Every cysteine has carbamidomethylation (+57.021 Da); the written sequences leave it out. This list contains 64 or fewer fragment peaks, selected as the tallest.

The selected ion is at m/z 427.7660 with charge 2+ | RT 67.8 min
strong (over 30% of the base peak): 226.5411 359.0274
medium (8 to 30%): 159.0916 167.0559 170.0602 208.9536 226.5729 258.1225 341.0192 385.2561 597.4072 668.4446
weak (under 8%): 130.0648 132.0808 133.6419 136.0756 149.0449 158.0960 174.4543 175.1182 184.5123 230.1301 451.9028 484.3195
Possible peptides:
1. WALVPLR | almost certain
Modifications: none; Formula: C42H67N11O8; Precursor error: +0.0 ppm; Share of listed intensity explained: 21%; Cleavages seen: 5 of 6; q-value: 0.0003; Source protein: Aldehyde dehydrogenase domain-containing protein (FOMPIDRAFT_101659, S8F5X6); Residues: 45-51; Precursor neutral mass: 853.517 Da
Assigned peaks: 668.4446 y6+; 159.0916 immonium W; 597.4072 y5+; 385.2561 y3+; 258.1225 b2+; 175.1182 y1+; 484.3195 y4+; 230.1301 a2+

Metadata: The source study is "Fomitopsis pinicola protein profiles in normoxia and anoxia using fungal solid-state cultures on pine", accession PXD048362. Sample origin: Fomitopsis pinicola. The digestion used trypsin. MS/MS acquired on Orbitrap Exploris 480.